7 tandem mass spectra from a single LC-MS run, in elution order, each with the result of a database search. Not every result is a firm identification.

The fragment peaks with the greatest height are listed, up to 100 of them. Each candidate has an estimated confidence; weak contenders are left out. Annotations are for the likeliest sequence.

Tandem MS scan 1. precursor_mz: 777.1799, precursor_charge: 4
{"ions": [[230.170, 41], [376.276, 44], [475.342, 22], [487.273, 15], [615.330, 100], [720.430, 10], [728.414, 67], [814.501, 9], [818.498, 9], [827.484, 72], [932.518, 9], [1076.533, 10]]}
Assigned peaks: whole tag (230.170), y1 (376.276), y2 (475.342), b2 (487.273), b3 (615.330), y4 (720.430), b4 (728.414), b5 (827.484), y13^2 (932.518)
Peptide: (tmt)-EQQIVIQSSGGLSK(tmt)DDIENMVK(tmt) (probable)
Bond coverage: 8 of 21 | Neutral mass: 3104.690 Da | Stretches of unproven order: E1-Q2, I6-S9, G10-E18, N19-M20

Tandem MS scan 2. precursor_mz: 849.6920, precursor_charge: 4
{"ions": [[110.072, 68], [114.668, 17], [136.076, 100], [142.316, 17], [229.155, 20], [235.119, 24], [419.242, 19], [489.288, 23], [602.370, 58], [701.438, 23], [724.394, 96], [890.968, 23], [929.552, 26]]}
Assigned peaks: immonium H (110.072), immonium Y (136.076), internal PH (235.119), y3 (419.242), b3 (489.288), b4 (602.370), b5 (701.438), y6 (724.394), b7 (929.552)
Peptide: (tmt)-TTGIVLDAGDGVTHNVPVYEGYALPHAIMR (possible)
Neutral mass: 3394.739 Da

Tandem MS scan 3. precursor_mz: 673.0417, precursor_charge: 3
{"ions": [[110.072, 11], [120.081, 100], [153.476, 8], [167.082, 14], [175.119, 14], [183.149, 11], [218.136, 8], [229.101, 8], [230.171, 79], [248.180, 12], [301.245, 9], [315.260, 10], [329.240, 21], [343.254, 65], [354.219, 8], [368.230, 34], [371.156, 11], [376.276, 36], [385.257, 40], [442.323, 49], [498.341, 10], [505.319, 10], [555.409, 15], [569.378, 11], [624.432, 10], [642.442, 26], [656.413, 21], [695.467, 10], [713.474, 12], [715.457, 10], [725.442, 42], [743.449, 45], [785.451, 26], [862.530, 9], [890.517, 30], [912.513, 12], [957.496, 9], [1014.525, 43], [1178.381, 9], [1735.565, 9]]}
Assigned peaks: immonium F (120.081), y1 (175.119), whole tag (230.171), a1 (315.260), b1 (343.254), y3-17 (368.230), y3 (385.257), y4 (498.341), y5 (569.378), y6 (656.413), a5 (715.457), b5-18 (725.442), b5 (743.449), y7 (785.451), b6 (890.517), y9 (957.496), y10 (1014.525)
Peptide: (tmt)-LPTTTFIGGDESALPLR (confident)
Bond coverage: 11 of 16 | Neutral mass: 2016.103 Da | Stretches of unproven order: P2-T5, G9-D10, P15-L16

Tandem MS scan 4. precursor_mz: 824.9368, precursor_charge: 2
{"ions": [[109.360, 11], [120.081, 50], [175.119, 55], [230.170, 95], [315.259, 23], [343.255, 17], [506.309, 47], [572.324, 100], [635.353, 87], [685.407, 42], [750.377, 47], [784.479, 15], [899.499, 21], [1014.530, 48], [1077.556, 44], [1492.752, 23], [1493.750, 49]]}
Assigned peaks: immonium F (120.081), y1 (175.119), whole tag (230.170), a1 (315.259), b1 (343.255), y4 (506.309), b3 (572.324), y5 (635.353), b4 (685.407), y6 (750.377), b5 (784.479), b6 (899.499), b7 (1014.530), y9 (1077.556)
Peptide: (tmt)-LNDLVDDEAFIR (confident)
Bond coverage: 8 of 11 | Neutral mass: 1647.859 Da | Stretches of unproven order: N2-D3, A9-I11

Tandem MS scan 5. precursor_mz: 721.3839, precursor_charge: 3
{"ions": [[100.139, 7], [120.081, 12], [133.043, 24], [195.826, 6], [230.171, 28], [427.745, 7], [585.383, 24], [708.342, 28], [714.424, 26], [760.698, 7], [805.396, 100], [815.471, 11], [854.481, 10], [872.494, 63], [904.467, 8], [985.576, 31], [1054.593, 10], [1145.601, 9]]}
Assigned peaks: immonium F (120.081), immonium C(cam) (133.043), whole tag (230.171), b3 (585.383), y7 (708.342), b4 (714.424), y8 (805.396), b5 (815.471), b6-18 (854.481), b6 (872.494), y9 (904.467), b7 (985.576), b8 (1145.601)
Peptide: (tmt)-LLEETGIC(cam)LVPGSGFGQR (confident)
Bond coverage: 9 of 17 | Neutral mass: 2161.130 Da | Stretches of unproven order: L1-E3, G12-R18

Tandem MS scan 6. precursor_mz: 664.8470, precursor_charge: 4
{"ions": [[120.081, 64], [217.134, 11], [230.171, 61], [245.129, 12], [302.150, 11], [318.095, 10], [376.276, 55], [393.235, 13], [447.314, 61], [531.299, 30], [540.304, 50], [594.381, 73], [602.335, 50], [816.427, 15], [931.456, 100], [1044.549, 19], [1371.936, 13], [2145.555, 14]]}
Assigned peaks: immonium F (120.081), internal PF-28 (217.134), whole tag (230.171), internal PF (245.129), internal PFG (302.150), internal SDD (318.095), y1 (376.276), y2 (447.314), b3 (531.299), y3 (594.381), b4 (602.335), b6 (816.427), b7 (931.456), b8 (1044.549)
Peptide: (tmt)-TAEAVDDIPFGITSDDSVFAK(tmt) (probable)
Bond coverage: 8 of 20 | Neutral mass: 2655.359 Da | Stretches of unproven order: T1-E3, V5-D6, P9-V18

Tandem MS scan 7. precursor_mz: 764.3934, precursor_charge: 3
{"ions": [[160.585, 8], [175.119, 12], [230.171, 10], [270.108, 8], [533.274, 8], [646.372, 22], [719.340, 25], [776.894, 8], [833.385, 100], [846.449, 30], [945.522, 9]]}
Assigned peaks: y1 (175.119), whole tag (230.171), b3 (533.274), y6 (646.372), b5 (719.340), b6 (833.385), y8 (846.449), y9 (945.522)
Peptide: (tmt)-DTSGENIAESLVAEGLAMVR (probable)
Bond coverage: 7 of 19 | Neutral mass: 2290.158 Da | Stretches of unproven order: D1-S3, G4-E5, I7-L11, A13-E14, G15-V19

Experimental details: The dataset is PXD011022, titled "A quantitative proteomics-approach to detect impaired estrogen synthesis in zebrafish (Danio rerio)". The sample was taken from Danio rerio. Recorded for this sample: material: liver; time: 21 days exposure. Enzyme used for proteolysis: trypsin. The instrument in this experiment was Q Exactive.